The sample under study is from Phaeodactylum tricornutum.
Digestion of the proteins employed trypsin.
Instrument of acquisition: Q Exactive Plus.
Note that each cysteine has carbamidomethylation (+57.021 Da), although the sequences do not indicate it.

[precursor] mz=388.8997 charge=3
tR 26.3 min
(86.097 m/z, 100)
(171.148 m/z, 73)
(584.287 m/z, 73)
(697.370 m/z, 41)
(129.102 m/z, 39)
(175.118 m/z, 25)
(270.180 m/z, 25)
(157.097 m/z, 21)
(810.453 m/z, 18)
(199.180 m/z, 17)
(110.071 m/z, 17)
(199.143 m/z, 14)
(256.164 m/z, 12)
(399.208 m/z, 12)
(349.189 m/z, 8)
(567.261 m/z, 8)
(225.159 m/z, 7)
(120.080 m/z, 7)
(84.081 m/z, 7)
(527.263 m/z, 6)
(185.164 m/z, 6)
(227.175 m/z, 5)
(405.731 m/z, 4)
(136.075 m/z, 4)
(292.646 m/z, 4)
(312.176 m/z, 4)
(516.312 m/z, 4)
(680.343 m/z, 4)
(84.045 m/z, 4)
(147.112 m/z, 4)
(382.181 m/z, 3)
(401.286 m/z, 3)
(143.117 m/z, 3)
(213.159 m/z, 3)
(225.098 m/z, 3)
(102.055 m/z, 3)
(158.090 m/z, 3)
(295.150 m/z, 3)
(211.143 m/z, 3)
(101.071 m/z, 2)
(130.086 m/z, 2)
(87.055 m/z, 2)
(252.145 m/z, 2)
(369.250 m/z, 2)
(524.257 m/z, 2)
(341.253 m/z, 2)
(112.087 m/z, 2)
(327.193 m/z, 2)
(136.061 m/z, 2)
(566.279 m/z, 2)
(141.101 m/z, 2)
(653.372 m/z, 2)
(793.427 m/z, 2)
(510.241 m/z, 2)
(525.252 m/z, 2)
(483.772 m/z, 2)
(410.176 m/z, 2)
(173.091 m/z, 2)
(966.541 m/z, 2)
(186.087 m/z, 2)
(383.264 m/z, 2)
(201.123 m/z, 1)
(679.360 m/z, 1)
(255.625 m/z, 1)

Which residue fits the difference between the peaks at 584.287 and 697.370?
Gap 113.083: leucine or isoleucine (L/I), residue mass 113.084.

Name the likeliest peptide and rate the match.
  VVGVLLGQSHR | 0.99

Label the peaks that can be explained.
84.045 is immonium Q-NH3, 86.097 is immonium L/I, 101.071 is immonium Q, 110.071 is immonium H, 112.087 is immonium R-NH3, 129.102 is int(VG-CO), 157.097 is int(VG), 158.090 is y1-NH3, 171.148 is a2, 175.118 is y1, 185.164 is int(VL-CO), 186.087 is int(GQ), 199.143 is b2, 199.180 is int(LL-CO), 213.159 is int(VL), 225.098 is int(SH), 227.175 is int(LL), 255.625 is y4-NH3++, 256.164 is b3, 270.180 is int(GVL), 292.646 is y5++, 295.150 is y2-NH3, 312.176 is y2, 349.189 is y6++, 369.250 is int(VGVL), 382.181 is y3-NH3, 383.264 is int(GVLL), 399.208 is y3, 405.731 is y7++, 410.176 is int(GQSH), 483.772 is y9++, 510.241 is y4-NH3, 527.263 is y4, 566.279 is y5-H2O, 567.261 is y5-NH3, 584.287 is y5, 679.360 is y6-H2O, 680.343 is y6-NH3, 697.370 is y6, 793.427 is y7-NH3, 810.453 is y7, 966.541 is y9